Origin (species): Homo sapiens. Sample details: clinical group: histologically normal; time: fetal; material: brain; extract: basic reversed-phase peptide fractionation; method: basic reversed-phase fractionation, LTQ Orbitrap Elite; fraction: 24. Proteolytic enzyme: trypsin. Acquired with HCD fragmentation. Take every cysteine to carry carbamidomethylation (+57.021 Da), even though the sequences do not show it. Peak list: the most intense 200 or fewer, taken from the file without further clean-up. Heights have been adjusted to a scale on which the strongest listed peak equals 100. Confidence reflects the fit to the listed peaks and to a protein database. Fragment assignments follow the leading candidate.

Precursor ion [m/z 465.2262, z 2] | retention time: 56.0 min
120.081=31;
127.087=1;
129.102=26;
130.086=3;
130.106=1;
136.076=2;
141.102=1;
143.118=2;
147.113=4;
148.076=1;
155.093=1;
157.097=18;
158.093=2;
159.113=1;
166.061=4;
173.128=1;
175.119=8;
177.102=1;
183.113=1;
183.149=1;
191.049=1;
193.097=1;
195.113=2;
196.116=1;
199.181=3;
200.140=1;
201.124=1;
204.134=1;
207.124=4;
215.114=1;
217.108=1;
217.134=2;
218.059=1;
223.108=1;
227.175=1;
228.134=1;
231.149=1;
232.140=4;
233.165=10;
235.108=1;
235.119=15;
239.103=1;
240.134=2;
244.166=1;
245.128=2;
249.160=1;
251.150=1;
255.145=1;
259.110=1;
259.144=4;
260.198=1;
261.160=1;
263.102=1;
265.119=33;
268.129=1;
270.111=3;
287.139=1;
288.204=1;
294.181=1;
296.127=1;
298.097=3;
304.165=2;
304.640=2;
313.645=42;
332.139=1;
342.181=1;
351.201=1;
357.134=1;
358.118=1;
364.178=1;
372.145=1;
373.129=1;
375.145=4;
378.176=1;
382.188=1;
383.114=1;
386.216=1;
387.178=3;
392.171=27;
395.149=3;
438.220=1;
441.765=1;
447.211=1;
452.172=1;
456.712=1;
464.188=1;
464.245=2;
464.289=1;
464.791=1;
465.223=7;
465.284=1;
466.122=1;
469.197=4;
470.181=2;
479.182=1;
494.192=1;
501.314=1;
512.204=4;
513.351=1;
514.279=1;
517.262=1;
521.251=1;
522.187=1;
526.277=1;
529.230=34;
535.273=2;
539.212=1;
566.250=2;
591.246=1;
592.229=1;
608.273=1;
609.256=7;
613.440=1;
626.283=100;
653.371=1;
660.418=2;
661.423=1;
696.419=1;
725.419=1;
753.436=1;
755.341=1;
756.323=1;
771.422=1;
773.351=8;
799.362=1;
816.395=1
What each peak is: F immonium at 120.081, a1 at 129.102, a1+i at 130.106, b1 at 157.097, y1-NH3 at 158.093, y1 at 175.119, int PH-CO at 207.124, y2-NH3 at 215.114, int FP-CO at 217.134, int CG at 218.059, y2 at 232.140, int PH at 235.119, int FP at 245.128, y4^2 at 265.119, int HC at 298.097, b2 at 304.165, y5^2 at 313.645, y3-NH3 at 375.145, int FPH at 382.188, y6^2 at 387.178, y3 at 392.171, int PHC at 395.149, int PHCG at 452.172, p-NH3^2 at 456.712, p^2 at 465.223, y4-NH3 at 512.204, y4 at 529.230, y5-NH3 at 609.256, y5 at 626.283, y6-NH3 at 756.323, y6 at 773.351
Possible sequences:
* (carb)-LFPHCGR: uncertain
* (carb)-IFPHCGR: uncertain